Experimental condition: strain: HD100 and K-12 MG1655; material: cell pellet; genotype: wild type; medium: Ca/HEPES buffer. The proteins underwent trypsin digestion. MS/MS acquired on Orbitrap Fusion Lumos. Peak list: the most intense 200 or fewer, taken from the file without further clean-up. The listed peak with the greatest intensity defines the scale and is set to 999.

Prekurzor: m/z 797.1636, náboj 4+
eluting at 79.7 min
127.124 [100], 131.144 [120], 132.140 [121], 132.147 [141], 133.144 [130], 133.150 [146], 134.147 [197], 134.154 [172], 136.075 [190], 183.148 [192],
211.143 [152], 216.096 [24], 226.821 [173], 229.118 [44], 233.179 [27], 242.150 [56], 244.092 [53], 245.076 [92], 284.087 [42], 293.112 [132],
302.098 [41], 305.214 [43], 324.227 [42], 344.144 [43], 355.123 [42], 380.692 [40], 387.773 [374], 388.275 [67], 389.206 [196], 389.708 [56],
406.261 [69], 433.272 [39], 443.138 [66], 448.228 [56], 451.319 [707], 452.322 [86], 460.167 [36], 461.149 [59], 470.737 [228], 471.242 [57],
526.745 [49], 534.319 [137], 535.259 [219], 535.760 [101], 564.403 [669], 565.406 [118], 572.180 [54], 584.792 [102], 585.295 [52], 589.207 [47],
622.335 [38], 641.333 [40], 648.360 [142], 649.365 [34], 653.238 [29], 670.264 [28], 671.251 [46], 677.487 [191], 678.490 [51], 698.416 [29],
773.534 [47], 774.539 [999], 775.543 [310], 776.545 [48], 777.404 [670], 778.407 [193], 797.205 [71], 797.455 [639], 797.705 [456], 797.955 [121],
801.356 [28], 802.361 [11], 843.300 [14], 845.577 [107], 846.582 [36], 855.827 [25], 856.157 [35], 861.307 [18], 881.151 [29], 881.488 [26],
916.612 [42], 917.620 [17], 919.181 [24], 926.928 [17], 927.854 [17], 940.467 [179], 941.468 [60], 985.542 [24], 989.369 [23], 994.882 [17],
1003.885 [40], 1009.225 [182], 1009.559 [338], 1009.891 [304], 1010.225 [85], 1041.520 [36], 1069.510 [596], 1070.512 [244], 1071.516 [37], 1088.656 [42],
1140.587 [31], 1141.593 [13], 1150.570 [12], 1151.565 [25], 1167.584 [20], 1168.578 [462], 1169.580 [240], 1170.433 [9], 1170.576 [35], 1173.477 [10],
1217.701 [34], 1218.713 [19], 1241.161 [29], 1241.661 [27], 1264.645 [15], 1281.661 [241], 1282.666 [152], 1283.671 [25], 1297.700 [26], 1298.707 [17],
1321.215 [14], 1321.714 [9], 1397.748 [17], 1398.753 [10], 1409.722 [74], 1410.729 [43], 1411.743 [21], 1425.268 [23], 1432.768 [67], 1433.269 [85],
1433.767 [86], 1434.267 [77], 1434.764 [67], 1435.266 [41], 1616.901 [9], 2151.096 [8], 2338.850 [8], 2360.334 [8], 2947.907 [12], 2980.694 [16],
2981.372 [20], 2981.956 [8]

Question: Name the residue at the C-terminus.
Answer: Lysine (K)

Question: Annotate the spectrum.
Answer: 451.319 y1+, 564.403 y2+, 677.487 y3+, 774.539 y4+, 387.773 y4++, 845.577 y5+, 916.612 y6+, 1088.656 y8+, 1217.701 y9+, 406.261 b1+, 534.319 b2+, 648.360 b3+, 777.404 b4+, 940.467 b5+, 1069.510 b6+, 1168.578 b7+, 1281.661 b8+, 1409.722 b9+, 1150.570 b7-H2O+, 1264.645 b8-NH3+, 1041.520 a6+, 1140.587 a7+, 183.148 internal PL-CO, 211.143 internal PL, 216.096 internal QS, 229.118 internal EV, 242.150 internal IQ, 244.092 internal NE, 245.076 internal ED, 284.087 internal EGD-H2O, 293.112 internal EY, 302.098 internal EGD, 324.227 internal PLL, 344.144 internal DEV, 460.167 internal QSED, 461.149 internal SEDE, 136.075 imm(Y), 305.214 intact tag, 127.124 reporter ion, 131.144 reporter ion, 132.140 reporter ion, 132.147 reporter ion, 133.144 reporter ion, 133.150 reporter ion, 134.147 reporter ion, 134.154 reporter ion, 388.275 y4++ isotope, 452.322 y1+ isotope, 565.406 y2+ isotope, 649.365 b3+ isotope, 678.490 y3+ isotope, 775.543 y4+ isotope, 776.545 y4+ 2nd isotope, 778.407 b4+ isotope, 846.582 y5+ isotope, 917.620 y6+ isotope, 941.468 b5+ isotope, 1070.512 b6+ isotope, 1071.516 b6+ 2nd isotope, 1141.593 a7+ isotope, 1169.580 b7+ isotope, 1170.576 b7+ 2nd isotope, 1218.713 y9+ isotope, 1282.666 b8+ isotope, 1283.671 b8+ 2nd isotope, 1410.729 b9+ isotope, 1411.743 b9+ 2nd isotope

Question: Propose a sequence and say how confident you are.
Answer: (tmtpro)-TQNEYEVIQSEDEVEGDAAPLLK(tmtpro), 0.99

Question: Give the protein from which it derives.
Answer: Uncharacterized protein (Bd3730, Q6MH33), residues 63 to 85.

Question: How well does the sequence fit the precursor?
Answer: Error in ppm: -0.6 (calculated m/z 797.1641).

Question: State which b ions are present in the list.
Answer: b1, b2, b3, b4, b5, b6, b7, b8 and b9.